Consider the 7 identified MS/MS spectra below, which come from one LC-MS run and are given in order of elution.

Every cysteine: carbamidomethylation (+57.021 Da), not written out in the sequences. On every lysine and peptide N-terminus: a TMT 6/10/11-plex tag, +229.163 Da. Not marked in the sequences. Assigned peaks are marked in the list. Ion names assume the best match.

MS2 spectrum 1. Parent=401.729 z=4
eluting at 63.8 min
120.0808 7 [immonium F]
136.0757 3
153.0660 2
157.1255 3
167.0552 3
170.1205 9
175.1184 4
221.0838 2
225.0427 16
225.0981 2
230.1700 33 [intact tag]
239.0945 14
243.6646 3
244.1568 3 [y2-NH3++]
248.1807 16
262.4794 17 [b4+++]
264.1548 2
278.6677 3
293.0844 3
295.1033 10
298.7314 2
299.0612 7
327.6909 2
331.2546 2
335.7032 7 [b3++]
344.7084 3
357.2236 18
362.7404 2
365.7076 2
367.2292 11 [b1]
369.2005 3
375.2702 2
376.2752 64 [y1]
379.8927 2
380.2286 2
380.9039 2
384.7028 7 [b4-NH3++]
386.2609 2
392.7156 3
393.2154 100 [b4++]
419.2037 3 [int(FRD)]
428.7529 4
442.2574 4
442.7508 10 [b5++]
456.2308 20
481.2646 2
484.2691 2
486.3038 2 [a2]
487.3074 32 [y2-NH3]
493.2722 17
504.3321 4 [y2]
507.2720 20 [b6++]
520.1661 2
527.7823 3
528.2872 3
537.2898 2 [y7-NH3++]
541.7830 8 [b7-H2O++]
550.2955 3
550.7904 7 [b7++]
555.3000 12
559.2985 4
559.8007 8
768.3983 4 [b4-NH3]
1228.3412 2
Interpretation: HFRDVESQK, 99%
Elemental formula: C65[13C]8H116N18[15N]2O20 | Matched intensity: 59% | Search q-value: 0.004

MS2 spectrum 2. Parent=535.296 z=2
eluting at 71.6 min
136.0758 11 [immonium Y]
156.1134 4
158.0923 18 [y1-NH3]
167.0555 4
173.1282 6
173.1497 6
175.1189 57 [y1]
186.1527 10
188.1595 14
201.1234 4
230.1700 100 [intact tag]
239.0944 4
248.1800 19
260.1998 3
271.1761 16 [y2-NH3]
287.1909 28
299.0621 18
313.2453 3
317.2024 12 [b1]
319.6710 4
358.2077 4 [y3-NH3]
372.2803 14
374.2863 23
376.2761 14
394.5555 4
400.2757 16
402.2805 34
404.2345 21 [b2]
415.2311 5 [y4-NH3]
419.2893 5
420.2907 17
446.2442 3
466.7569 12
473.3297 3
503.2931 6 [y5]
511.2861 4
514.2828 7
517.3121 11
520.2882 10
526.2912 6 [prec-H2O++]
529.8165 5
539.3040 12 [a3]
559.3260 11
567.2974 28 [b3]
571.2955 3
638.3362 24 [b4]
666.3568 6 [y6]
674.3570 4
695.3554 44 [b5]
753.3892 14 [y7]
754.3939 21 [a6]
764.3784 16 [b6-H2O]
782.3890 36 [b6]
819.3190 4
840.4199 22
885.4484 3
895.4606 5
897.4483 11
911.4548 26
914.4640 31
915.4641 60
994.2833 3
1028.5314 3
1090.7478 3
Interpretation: SSYAGSLR, 99%
Elemental formula: C43[13C]4H77N12[15N]O15 | Matched intensity: 48% | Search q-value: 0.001

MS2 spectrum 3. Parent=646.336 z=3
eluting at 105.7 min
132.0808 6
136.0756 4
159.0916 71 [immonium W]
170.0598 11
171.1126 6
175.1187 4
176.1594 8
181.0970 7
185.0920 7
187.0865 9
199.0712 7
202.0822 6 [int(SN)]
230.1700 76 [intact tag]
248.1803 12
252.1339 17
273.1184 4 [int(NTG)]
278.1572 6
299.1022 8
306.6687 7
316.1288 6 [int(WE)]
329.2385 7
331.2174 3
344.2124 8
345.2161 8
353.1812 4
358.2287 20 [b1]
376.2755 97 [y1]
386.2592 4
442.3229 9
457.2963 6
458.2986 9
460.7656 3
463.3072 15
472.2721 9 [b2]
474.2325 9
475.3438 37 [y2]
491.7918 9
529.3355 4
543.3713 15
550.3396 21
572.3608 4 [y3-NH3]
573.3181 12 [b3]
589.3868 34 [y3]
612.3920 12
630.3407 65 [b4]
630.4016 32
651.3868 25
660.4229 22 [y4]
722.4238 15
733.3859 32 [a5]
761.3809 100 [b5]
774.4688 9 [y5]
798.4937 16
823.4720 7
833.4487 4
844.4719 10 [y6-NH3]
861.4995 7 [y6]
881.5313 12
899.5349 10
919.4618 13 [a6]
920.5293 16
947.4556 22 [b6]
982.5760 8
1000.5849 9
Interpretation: QNTGMWESNANVK, 99%
Elemental formula: C77[13C]8H135N21[15N]2O26S | Matched intensity: 61% | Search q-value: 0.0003

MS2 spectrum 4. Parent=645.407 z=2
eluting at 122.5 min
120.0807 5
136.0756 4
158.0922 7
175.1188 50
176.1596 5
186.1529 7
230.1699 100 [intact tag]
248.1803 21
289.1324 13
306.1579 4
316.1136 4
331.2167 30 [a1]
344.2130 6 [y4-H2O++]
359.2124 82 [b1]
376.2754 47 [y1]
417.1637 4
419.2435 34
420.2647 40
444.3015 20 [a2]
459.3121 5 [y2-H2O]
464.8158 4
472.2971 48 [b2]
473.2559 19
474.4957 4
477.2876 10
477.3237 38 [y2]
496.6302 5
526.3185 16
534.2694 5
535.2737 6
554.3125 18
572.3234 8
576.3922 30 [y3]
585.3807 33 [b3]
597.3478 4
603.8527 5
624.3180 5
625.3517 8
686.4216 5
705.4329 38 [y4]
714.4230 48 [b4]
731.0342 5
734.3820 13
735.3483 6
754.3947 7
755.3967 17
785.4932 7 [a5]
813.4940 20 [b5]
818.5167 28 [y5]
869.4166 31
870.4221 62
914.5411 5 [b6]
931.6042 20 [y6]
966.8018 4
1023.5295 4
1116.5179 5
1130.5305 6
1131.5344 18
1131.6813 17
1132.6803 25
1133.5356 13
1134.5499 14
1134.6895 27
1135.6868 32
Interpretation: EILEVTK, 99%
Elemental formula: C53[13C]8H106N10[15N]2O17 | Matched intensity: 49% | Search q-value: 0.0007

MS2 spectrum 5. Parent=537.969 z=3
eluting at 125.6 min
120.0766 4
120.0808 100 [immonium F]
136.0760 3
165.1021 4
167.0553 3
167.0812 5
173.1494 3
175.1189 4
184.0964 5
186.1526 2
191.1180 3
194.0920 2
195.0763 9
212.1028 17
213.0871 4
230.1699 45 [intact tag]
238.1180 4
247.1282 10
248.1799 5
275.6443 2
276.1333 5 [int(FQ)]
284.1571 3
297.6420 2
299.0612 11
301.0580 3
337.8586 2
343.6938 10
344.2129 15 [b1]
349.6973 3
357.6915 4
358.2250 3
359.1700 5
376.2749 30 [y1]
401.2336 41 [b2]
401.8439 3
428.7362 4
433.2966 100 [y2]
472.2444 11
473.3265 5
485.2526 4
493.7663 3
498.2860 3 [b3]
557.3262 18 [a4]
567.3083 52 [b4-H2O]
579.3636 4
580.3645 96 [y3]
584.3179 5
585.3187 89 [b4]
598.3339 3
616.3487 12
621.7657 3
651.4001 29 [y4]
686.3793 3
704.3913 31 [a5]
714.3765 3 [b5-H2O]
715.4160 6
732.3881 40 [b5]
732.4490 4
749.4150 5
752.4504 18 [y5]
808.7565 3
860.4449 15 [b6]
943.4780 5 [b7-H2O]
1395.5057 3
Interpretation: NGPSFQTAFGK, 99%
Elemental formula: C68[13C]8H116N16[15N]2O20 | Matched intensity: 77% | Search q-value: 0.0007

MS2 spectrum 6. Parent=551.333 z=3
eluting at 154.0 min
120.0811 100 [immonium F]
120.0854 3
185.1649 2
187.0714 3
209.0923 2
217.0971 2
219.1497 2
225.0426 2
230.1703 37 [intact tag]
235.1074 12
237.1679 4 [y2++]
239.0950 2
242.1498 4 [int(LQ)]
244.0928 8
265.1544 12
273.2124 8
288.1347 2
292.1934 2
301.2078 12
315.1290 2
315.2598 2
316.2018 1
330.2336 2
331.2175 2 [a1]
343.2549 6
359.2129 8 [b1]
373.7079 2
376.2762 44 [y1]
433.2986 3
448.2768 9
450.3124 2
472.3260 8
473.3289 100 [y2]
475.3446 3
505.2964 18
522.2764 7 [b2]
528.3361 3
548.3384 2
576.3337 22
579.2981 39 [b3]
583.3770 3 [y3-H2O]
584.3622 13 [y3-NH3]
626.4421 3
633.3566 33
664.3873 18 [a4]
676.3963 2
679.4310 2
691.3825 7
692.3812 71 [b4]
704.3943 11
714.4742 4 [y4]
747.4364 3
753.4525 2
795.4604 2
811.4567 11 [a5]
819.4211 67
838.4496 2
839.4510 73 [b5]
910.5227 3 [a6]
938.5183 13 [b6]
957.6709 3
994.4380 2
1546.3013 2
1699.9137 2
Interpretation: EYGIFVLQPK, 99%
Elemental formula: C74[13C]8H128N14[15N]2O19 | Matched intensity: 65% | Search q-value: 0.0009

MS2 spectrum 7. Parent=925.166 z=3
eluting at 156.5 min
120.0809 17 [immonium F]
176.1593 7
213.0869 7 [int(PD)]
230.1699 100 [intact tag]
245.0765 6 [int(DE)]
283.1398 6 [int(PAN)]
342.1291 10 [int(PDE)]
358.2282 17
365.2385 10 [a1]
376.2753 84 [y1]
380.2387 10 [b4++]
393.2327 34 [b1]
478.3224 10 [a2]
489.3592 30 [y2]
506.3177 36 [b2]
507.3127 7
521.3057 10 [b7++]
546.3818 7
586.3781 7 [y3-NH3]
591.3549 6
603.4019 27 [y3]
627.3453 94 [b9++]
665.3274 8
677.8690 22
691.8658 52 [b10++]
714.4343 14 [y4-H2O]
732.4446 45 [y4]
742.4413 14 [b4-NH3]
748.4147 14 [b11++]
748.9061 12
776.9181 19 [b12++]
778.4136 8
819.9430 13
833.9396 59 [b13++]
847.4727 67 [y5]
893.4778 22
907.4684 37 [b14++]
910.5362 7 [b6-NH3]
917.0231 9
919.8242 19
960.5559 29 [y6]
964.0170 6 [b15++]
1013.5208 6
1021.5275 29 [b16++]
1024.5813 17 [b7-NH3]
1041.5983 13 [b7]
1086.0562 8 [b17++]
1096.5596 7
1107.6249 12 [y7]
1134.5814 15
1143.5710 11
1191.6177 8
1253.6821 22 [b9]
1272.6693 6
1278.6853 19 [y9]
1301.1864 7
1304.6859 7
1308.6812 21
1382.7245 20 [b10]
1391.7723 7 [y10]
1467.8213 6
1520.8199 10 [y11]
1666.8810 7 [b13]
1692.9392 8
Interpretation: YLPRPANPDEIGNFIDENLK, 99%
Elemental formula: C120[13C]8H199N29[15N]2O37 | Matched intensity: 80% | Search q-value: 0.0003
Likely also present: QFCLELNGLAVK (2+, m/z 925.53): y3 546.3818, b3 665.3274, b4 778.4136, b7 1134.5814, b9 1304.6859

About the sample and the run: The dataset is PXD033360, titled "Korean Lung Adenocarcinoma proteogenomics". This sample is of Homo sapiens origin. The sample: material: lung tissue; clinical group: never-smoker lung adenocarcinoma without EGFR or ALK alteration; extract: tryptic peptides, high-pH reversed-phase fraction, global proteome; fraction: 12. The peptides result from digestion with trypsin. The instrument was Q Exactive, and the fragmentation method was HCD.